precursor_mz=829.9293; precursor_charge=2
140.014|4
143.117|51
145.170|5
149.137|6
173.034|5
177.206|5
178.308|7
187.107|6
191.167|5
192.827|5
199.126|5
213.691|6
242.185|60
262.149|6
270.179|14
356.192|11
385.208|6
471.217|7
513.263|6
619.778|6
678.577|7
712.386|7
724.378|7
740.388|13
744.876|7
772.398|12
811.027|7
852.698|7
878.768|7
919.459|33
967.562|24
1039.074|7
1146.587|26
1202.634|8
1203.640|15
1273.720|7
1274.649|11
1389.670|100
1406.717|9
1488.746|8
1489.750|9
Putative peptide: (+57.02)-LVDQNIFSFYLSR (prob. 85%)
Elemental formula: C77H115N19O22; Monoisotopic mass: 1657.8464 Da; Explained intensity: 68%; Source protein: Cathepsin D (CTSD, P07339)
Ions assigned: a1 (143.117), a2 (242.185), y2 (262.149), b2 (270.179), internal QNI (356.192), b3 (385.208), internal DQNI (471.217), b4 (513.263), b6 (740.388), y12 2+ (744.876), y6 (772.398), y7 (919.459), y9 (1146.587), y10 (1274.649), y11 (1389.670), y12 (1488.746), y12 isotope (1489.750)

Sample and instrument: The origin of the sample is Homo sapiens. The peptides result from digestion with trypsin. Instrument = Orbitrap Fusion Lumos; fragmentation = HCD.